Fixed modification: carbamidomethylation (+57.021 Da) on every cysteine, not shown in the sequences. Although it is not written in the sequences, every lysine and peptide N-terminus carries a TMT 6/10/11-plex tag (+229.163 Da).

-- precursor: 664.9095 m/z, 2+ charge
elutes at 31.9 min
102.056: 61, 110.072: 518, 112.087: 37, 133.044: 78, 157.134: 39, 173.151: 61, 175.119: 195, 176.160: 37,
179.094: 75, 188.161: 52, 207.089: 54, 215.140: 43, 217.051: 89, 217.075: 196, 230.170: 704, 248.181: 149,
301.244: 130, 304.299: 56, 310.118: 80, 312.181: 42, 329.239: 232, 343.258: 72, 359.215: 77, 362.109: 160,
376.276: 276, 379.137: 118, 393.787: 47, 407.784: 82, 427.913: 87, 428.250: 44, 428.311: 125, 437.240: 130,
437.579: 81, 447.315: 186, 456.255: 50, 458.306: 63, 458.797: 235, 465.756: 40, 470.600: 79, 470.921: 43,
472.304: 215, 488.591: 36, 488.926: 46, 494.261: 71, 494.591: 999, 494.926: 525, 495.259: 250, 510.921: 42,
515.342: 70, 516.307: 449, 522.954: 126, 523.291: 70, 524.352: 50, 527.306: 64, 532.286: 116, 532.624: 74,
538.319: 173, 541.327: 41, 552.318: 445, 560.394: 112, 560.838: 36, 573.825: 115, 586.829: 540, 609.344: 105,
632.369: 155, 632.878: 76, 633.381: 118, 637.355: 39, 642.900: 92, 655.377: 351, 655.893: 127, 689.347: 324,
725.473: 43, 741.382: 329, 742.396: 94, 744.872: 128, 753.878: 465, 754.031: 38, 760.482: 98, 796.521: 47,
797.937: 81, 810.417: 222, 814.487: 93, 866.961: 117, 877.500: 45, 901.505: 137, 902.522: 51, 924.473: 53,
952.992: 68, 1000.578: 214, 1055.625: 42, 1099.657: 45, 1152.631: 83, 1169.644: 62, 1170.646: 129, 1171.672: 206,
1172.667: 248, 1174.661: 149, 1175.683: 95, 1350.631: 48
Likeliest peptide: VVSPIATTGVR
Chance of being right: 0.90
Not ruled out: -
Mods: only the fixed ones
Formula: C56[13C]4H106N15[15N]O17
Calculated monoisotopic mass: 1327.8026 Da
Error: +1.4 ppm
Bonds covered: 8 of 10
Source protein: Regulated endocrine-specific protein 18 (Resp18, P47940)
Taxon: Rattus norvegicus
Residues whose order the peaks leave open: T7-G9
Peak labels:
112.087	imm(R-NH3)
175.119	y1
230.170	intact tag
301.244	a1
329.239	b1
359.215	y7(2+)
428.311	b2
515.342	b3
655.893	precursor-H2O(2+)
725.473	b5
796.521	b6
814.487	y8
901.505	y9
1000.578	y10
1055.625	b9

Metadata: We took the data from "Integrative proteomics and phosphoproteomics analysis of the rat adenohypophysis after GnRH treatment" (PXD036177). Taxon: Rattus norvegicus. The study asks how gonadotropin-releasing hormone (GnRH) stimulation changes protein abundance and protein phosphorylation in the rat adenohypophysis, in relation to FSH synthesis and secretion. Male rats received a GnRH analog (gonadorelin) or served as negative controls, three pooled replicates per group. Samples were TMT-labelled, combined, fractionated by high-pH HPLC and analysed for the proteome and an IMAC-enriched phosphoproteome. The sample: material: adenohypophysis; multiplexed conditions: negative control and GnRH (gonadorelin) treated. The digest was prepared with trypsin. Precursors were fragmented using HCD; instrument: Q Exactive HF.